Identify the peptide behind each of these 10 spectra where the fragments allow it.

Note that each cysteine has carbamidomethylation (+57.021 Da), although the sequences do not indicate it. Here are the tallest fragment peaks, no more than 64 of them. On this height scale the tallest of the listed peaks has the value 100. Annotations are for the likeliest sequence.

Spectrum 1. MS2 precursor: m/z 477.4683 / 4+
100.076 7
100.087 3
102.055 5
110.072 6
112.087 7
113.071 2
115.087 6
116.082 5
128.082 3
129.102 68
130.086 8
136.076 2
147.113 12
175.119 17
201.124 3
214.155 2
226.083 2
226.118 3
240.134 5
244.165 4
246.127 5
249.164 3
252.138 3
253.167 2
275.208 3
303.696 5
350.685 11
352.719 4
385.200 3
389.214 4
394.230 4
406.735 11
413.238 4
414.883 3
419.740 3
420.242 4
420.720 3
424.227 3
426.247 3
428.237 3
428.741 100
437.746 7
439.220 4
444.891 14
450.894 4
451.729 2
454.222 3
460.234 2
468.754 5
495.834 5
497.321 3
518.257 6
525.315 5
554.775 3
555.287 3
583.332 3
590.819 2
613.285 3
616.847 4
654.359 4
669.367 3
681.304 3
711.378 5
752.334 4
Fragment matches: none
Best hit: unassigned

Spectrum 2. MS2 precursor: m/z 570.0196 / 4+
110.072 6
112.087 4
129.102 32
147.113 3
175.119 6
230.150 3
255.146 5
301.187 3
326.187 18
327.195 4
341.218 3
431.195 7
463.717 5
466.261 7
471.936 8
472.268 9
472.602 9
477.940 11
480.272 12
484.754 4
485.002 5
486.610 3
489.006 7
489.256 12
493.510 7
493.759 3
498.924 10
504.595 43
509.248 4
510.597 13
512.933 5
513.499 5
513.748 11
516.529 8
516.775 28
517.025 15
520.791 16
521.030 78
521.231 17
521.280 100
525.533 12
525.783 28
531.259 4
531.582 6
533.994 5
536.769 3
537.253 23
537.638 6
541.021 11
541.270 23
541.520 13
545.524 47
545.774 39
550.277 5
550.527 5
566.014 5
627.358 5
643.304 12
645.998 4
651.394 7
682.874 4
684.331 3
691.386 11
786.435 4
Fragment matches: none
Best hit: unidentified

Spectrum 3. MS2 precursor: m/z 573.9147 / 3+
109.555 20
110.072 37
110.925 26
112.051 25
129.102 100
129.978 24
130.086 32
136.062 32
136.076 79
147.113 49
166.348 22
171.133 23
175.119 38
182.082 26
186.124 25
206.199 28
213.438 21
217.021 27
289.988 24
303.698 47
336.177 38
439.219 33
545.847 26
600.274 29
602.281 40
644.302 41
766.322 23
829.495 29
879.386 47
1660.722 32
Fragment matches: none
Best hit: not identified

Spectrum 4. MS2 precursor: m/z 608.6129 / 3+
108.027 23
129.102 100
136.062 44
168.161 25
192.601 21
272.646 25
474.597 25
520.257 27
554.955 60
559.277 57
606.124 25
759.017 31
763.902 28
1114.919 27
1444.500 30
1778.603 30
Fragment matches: none
Best hit: no reliable match

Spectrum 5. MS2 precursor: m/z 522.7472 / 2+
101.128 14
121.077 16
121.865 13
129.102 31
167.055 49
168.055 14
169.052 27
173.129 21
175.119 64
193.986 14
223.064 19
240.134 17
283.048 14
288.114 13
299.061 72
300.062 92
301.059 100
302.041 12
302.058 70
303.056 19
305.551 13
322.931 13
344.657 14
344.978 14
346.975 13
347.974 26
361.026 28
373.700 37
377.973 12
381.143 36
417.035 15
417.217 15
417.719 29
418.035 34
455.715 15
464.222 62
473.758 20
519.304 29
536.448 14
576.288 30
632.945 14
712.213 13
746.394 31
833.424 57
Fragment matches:
175.119  y1 +R
417.217  y3 +QN
746.394  y6-H3PO4
373.700  y6-H3PO4 2+
833.424  y7-H3PO4
173.129  a2
473.758  prec-H3PO4 2+
Best hit: ISFLS(ph)QNR
Confidence in the match: 0.95

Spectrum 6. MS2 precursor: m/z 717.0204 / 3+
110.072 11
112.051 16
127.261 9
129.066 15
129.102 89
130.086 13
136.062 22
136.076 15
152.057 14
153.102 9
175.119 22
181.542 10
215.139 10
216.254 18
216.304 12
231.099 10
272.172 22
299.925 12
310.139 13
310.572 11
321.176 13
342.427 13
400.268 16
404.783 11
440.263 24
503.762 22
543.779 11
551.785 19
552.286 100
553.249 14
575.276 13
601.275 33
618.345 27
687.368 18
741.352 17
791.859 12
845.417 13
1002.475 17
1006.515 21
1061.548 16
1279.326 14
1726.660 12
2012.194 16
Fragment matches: none
Best hit: no reliable match

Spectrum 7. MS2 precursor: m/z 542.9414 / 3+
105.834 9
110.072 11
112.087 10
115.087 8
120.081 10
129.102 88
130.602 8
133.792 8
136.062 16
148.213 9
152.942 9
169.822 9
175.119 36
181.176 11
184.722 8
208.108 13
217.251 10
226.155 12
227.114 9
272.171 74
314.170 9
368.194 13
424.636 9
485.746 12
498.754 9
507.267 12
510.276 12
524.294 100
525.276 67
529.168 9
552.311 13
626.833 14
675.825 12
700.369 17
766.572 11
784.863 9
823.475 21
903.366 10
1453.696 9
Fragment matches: none
Best hit: unidentified

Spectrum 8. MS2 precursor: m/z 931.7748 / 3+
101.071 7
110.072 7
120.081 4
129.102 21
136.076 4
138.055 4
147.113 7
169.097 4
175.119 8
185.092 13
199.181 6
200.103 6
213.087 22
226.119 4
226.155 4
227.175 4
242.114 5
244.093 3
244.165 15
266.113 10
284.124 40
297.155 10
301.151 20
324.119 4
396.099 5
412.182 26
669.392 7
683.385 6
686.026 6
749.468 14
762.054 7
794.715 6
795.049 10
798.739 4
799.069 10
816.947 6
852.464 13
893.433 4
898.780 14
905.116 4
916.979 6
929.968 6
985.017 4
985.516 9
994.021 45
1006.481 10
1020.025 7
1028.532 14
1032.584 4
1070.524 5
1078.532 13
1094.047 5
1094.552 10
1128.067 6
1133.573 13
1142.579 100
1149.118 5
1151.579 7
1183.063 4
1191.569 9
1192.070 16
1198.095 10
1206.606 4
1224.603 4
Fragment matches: none
Best hit: no confident match

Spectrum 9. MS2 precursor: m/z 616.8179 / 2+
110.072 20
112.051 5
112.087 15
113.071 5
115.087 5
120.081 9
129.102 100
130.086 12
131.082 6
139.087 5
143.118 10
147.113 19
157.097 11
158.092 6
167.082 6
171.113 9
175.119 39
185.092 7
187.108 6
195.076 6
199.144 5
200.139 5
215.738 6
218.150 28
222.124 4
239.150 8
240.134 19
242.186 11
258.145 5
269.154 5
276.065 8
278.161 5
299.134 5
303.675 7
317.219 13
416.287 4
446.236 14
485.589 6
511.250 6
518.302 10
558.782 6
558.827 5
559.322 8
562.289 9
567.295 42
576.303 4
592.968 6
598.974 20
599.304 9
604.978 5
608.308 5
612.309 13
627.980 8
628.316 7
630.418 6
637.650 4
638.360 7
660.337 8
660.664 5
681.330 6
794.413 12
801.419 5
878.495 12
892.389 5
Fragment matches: none
Best hit: none found

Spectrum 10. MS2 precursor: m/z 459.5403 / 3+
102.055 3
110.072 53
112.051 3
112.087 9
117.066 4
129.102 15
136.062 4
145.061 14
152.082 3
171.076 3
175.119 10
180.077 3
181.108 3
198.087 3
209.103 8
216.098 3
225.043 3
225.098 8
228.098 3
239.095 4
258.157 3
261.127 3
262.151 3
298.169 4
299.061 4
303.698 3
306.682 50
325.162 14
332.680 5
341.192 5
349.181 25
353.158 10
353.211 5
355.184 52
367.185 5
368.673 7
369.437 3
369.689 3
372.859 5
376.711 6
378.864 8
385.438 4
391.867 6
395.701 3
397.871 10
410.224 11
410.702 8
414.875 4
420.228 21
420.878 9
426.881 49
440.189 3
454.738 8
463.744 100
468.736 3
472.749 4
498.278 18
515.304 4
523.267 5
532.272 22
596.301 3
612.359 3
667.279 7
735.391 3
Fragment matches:
175.119  y1 +R
262.151  y2 +S
515.304  y4 +PR
258.157  y4 2+
612.359  y5 +P
306.682  y5 2+
145.061  b2 +SG
216.098  b3 +A
353.158  b4 +H
440.189  b5 +S
498.278  y4-NH3
298.169  y5-NH3 2+
341.192  y6-H3PO4 2+
376.711  y7-H3PO4 2+
420.228  y8-H3PO4 2+
463.744  y9-H3PO4 2+
532.272  y10-H3PO4 2+
596.301  y12-H3PO4 2+
198.087  b3-H2O
667.279  b8-H3PO4
117.066  a2
325.162  a4
426.881  prec-H3PO4 3+
181.108  internal-AH-CO
209.103  internal-AH
225.098  internal-HS
110.072  H immonium
112.087  R-NH3 immonium
Best hit: SGAHSSAS(ph)PPRSR
Confidence in the match: 0.98

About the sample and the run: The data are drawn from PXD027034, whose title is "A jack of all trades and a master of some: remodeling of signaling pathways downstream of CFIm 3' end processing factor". Source species: Homo sapiens. Instrument of acquisition: Q Exactive HF.